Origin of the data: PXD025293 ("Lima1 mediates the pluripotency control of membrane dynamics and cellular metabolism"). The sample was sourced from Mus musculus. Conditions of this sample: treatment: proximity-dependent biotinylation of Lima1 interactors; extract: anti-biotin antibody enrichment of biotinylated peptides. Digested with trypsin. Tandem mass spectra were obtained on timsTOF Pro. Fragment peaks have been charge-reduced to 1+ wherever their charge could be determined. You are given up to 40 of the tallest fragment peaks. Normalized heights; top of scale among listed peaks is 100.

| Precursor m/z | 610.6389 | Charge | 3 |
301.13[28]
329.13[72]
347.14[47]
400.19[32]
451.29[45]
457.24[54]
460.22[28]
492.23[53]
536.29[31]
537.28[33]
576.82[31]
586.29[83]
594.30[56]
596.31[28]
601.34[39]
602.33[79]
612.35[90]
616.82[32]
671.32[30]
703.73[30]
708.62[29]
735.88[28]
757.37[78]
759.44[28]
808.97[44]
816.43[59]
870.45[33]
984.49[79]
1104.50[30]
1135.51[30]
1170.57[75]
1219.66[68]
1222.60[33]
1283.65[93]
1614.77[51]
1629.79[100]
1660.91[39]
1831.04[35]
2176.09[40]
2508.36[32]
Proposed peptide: SLC[Carbamidomethyl]SVLWNLYHFYK
Confidence: very high
Calculated monoisotopic mass: 1828.8971 Da
Precursor mass error: -1.2 ppm
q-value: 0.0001
Source protein: Midasin (Mdn1, A2ANY6)
Precursor neutral mass: 1828.895 Da
Peptide ends: one end was not made by the enzyme
Assignments: y3 457.24 | y4 594.30 | y5 757.37 | y6 870.45 | y7 984.49 | y8 1170.57 | y9 1283.65 | y12 1629.79 | int C[Carbamidomethyl]SV-18 329.13 | int C[Carbamidomethyl]SV 347.14 | int LC[Carbamidomethyl]SV 460.22